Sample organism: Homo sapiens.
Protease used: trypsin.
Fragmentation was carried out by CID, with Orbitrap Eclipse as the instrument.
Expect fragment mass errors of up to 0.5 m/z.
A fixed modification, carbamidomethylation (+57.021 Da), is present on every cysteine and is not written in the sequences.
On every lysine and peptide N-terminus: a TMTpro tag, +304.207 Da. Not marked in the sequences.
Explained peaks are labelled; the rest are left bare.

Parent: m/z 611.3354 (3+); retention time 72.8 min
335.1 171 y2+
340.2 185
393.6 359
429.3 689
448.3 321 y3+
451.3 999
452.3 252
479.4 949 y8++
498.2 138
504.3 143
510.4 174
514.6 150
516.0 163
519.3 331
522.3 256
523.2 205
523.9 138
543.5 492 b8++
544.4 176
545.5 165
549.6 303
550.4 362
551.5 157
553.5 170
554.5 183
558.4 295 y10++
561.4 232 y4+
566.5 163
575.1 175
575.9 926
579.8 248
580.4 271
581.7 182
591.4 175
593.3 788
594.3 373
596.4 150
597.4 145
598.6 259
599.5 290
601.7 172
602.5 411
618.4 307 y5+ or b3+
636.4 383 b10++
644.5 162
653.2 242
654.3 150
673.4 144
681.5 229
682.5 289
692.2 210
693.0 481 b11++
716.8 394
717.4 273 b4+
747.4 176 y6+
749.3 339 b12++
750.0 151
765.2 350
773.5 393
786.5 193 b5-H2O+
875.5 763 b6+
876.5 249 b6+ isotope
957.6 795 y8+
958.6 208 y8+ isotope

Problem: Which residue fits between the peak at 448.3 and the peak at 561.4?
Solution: Gap of 113.1 observed, consistent with residue mass 113.1 for leucine or isoleucine (L/I).

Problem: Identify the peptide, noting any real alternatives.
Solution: ESPVSAPLEGLICR
Confidence: 99%

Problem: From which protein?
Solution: Nuclear receptor corepressor 1 (NCOR1, O75376), residues 1262 to 1275.

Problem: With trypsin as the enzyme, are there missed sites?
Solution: It has none.

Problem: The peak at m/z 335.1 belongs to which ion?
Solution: The annotation at m/z 335.1 is y2+, which stands for the last 2 residues (CR), charge 1+.

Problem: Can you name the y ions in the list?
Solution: y2, y3, y4, y6, y8 and y10.